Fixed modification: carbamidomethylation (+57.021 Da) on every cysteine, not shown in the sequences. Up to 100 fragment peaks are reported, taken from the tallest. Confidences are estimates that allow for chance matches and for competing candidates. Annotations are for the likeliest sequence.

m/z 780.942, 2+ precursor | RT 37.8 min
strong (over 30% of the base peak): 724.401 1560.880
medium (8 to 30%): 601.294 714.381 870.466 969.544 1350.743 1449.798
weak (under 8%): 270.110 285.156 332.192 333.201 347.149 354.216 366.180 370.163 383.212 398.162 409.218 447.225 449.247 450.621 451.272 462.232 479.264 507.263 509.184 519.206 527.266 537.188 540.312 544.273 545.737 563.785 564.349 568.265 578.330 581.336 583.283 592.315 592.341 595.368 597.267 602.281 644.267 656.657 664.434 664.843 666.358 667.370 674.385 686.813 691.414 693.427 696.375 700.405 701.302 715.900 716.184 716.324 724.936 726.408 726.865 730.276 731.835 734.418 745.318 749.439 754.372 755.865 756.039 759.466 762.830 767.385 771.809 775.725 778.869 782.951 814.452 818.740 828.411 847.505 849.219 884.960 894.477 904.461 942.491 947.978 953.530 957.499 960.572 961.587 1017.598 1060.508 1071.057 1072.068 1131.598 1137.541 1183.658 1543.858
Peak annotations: 270.110 (internal GPN[+0.9840]); 285.156 (internal NGI); 332.192 (y4); 366.180 (internal PPNG); 447.225 (y5); 462.232 (b5-NH3); 479.264 (b5); 544.273 (y6); 564.349 (a6); 578.330 (internal PPNGIV); 592.341 (b6); 601.294 (y7); 667.370 (y15-NH3++); 674.385 (b7-NH3); 691.414 (b7); 714.381 (y8); 724.401 (y16++); 847.505 (b9); 870.466 (y10); 960.572 (b10); 969.544 (y11); 1017.598 (b11); 1350.743 (y15); 1560.880 (parent)
Putative peptide: LPPNGIVGVIGPN[+0.9840]GAGK (prob. 0.95)
Modified residues: deamidation on N13
Elemental formula: C70H117N19O21
Observed mass: 1559.869 Da

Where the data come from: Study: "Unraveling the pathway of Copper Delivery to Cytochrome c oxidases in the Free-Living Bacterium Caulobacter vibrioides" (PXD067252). Origin (species): Caulobacter vibrioides NA1000. Sample conditions: strain: NA1000; material: whole cells. The digestion used trypsin. The peptides were measured on timsTOF Pro.